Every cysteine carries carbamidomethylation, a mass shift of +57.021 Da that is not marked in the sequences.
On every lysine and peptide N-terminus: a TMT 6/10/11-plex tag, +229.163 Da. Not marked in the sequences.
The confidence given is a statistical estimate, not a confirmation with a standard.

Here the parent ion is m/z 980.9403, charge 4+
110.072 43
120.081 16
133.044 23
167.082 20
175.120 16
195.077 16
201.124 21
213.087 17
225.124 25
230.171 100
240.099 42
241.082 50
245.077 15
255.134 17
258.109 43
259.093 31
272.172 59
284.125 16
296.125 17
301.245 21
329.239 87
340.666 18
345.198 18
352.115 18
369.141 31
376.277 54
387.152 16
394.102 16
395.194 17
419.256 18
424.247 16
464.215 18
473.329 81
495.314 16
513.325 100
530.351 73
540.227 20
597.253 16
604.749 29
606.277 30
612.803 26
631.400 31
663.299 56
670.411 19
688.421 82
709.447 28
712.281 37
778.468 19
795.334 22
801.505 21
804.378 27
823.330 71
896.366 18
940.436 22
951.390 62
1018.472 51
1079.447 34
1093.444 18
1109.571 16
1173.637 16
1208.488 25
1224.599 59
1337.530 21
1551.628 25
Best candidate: DCTGCQQEEVDVLPES[+79.9663]PLS[+79.9663]DVGAEDIGTGPK
Match probability: 99%
Calculated monoisotopic mass: 3919.7188 Da
Mass error: +3.4 ppm
Protein match: Poly(ADP-ribose) glycohydrolase (Parg, O88622)
Residues: 241-271
Protein's organism: Mus musculus
Residues whose order the peaks leave open: C2-T3, V10-D11, V12-V21, G22-D25
Ion assignments: 376.277 [y1 +K]; 473.329 [y2 +P]; 530.351 [y3 +G]; 631.400 [y4 +T]; 688.421 [y5 +G]; 801.505 [y6 +I]; 1173.637 [y10]; 345.198 [b1 +D]; 606.277 [b3 +CT]; 663.299 [b4 +G]; 823.330 [b5 +C]; 951.390 [b6 +Q]; 1079.447 [b7 +Q]; 1208.488 [b8 +E]; 1337.530 [b9 +E]; 1551.628 [b11 +VD]; 513.325 [y3-NH3]; 670.411 [y5-H2O]; 795.334 [a5]; 240.099 [int. GAE-H2O]; 258.109 [int. GAE]; 369.141 [int. QEE-H2O]; 387.152 [int. QEE]; 394.102 [int. PES[+79.9663]]; 133.044 [imm. C(cam)]; 230.171 [whole tag]

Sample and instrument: Species of origin: Mus musculus. Sample conditions: strain: C57BL/6J; material: pancreatic islets.